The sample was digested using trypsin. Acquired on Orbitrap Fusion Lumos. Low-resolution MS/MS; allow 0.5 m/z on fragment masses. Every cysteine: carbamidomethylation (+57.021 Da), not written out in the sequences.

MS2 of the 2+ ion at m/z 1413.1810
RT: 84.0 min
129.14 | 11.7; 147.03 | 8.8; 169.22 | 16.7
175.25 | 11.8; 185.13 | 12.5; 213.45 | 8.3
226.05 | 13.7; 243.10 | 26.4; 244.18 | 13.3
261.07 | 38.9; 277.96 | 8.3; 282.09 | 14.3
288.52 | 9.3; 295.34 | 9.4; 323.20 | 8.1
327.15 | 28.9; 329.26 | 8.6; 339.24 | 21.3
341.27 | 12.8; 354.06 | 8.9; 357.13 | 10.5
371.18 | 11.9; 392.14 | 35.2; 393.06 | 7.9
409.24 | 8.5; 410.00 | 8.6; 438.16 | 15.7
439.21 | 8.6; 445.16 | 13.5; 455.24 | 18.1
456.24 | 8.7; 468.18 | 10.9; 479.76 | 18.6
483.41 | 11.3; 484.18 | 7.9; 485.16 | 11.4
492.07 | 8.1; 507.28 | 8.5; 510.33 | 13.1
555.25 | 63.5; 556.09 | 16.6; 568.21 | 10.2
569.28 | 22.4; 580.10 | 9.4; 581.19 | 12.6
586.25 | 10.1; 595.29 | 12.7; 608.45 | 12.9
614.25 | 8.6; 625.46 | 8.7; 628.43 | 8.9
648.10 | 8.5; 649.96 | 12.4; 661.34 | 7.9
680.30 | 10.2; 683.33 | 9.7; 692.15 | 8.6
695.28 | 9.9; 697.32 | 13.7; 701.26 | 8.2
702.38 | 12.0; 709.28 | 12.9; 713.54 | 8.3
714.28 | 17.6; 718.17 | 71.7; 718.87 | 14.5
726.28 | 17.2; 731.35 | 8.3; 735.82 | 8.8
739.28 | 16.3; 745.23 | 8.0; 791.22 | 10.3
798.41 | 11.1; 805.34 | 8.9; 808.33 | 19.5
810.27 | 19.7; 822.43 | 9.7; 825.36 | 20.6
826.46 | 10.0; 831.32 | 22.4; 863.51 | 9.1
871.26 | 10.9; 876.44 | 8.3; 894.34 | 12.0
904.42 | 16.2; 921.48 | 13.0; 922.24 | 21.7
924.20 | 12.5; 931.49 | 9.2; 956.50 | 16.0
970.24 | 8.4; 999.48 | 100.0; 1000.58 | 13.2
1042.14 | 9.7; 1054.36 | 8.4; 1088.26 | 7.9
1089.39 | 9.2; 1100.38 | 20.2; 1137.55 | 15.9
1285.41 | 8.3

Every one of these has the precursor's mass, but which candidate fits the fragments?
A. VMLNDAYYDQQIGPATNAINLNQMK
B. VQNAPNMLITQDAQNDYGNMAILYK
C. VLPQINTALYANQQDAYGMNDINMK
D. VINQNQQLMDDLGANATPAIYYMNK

VINQNQQLMDDLGANATPAIYYMNK (D). b and y ions matched in the spectrum: 5 for A, 3 for B, 7 for C and 15 for D.

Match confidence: 99%
Labelled peaks: 147.03 (y1), 261.07 (y2), 392.14 (y3), 555.25 (y4), 718.17 (y5), 831.32 (y6), 999.48 (y8), 1100.38 (y9), 327.15 (b3), 455.24 (b4), 569.28 (b5), 697.32 (b6), 825.36 (b7), 243.10 (y2-H2O), 701.26 (y5-NH3), 438.16 (b4-NH3), 680.30 (b6-NH3), 808.33 (b7-NH3), 921.48 (b8-NH3), 185.13 (a2), 393.06 (y3 iso1), 556.09 (y4 iso1), 826.46 (b7 iso1), 1000.58 (y8 iso1)